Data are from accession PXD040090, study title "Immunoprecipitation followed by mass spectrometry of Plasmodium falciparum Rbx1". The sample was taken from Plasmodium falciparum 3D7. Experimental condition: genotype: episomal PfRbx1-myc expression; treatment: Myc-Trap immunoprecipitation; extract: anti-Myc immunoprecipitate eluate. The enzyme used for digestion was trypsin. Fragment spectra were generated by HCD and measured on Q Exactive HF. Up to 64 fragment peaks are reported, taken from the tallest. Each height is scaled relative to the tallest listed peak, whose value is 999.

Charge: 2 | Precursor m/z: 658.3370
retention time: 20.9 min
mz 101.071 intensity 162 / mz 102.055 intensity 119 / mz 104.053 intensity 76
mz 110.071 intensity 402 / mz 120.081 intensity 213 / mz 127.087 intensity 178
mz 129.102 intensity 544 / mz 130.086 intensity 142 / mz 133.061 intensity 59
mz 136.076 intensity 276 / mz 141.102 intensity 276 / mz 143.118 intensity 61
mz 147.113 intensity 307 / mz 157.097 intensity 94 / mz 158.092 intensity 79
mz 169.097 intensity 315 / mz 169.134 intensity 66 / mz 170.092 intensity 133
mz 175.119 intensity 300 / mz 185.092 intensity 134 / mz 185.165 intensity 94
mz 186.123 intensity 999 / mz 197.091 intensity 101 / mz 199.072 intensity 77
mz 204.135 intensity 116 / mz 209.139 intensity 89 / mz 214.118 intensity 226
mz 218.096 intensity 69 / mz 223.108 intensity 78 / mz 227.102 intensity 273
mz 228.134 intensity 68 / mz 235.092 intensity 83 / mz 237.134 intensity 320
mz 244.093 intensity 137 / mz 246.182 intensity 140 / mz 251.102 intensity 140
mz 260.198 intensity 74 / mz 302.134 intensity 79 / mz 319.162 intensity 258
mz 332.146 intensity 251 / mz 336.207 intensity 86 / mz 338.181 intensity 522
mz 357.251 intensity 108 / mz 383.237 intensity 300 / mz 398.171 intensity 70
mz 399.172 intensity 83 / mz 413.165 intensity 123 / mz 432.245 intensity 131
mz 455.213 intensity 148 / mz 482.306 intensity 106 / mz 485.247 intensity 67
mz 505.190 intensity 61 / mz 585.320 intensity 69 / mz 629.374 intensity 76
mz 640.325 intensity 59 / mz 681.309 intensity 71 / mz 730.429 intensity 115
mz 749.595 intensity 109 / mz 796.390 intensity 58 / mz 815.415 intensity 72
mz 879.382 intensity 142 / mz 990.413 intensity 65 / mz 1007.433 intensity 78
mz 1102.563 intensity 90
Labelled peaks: 147.11 = y1 +K, 246.18 = y2 +V, 383.24 = y3 +H, 482.31 = y4 +V, 629.37 = y5 +F, 730.43 = y6 +T, 1102.56 = y9 +NEE, 214.12 = b2 +NV, 129.10 = y1-H2O, 130.09 = y1-NH3, 197.09 = b2-NH3, 186.12 = a2, 485.25 = internal TFVH, 102.06 = imm. E, 110.07 = imm. H, 120.08 = imm. F
Proposed sequence: NVNEETFVHVK
Estimated confidence: 0.99
PTMs: none; Precursor mass error: +2.0 ppm; Share of listed intensity explained: 38%; Precursor neutral mass: 1314.659 Da; Stretches of unproven order: N1-V2, N3-E5